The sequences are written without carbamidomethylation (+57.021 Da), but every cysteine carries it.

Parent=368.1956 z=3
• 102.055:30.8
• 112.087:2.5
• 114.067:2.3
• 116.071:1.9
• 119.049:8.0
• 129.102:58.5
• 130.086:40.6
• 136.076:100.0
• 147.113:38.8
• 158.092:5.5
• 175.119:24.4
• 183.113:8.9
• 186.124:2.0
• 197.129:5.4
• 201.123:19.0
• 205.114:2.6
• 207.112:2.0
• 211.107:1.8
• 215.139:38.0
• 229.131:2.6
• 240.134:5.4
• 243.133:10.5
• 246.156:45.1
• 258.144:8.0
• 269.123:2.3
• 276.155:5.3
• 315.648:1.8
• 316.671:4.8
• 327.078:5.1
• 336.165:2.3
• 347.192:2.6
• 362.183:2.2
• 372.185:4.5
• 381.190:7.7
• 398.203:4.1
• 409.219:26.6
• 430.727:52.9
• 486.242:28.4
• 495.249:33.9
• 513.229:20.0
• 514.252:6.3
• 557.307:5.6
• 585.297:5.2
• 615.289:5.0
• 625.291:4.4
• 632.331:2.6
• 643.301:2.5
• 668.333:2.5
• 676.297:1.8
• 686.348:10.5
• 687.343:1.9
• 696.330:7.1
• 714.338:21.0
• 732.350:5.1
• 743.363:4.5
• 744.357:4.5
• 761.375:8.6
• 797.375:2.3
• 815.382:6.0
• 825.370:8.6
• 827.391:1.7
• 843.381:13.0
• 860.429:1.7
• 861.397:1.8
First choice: LEVEREAEK
Certainty: confident
Other possibilities: none
Calculated monoisotopic mass: 1101.5666 Da; Mass error: -1.5 ppm; Explained intensity: 48%; Bonds covered: 7 of 8; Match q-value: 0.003; Source protein: Leucine-rich repeat-containing protein 59 (LRRC59, Q96AG4); Protein positions: 163-171; Organism: Homo sapiens; Residues whose order the peaks leave open: R5-E6
Ions assigned:
* 129.102 = y1-H2O
* 430.727 = y7²⁺
* 130.086 = y1-NH3
* 147.113 = y1
* 215.139 = a2
* 495.249 = y8²⁺
* 102.055 = Imm-E
* 486.242 = y8-H2O²⁺
* 243.133 = b2
* 761.375 = y6
* 258.144 = y2-H2O
* 381.190 = y6²⁺
* 276.155 = y2
* 316.671 = y5²⁺
* 372.185 = y6-H2O²⁺
* 744.357 = y6-NH3
* 743.363 = y6-H2O
* 632.331 = y5
* 347.192 = y3
* 112.087 = Imm-R-NH3

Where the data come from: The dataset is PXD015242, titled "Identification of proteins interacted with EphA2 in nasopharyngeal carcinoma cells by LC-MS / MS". Sample: Homo sapiens. Sample details: strain: 5-8F nasopharyngeal carcinoma cell line; material: cell lysate; health: nasopharyngeal carcinoma; extract: anti-EphA2 co-immunoprecipitate, SDS-PAGE in-gel tryptic digest. Digestion of the proteins employed trypsin. How were the spectra acquired? On Q Exactive, using HCD.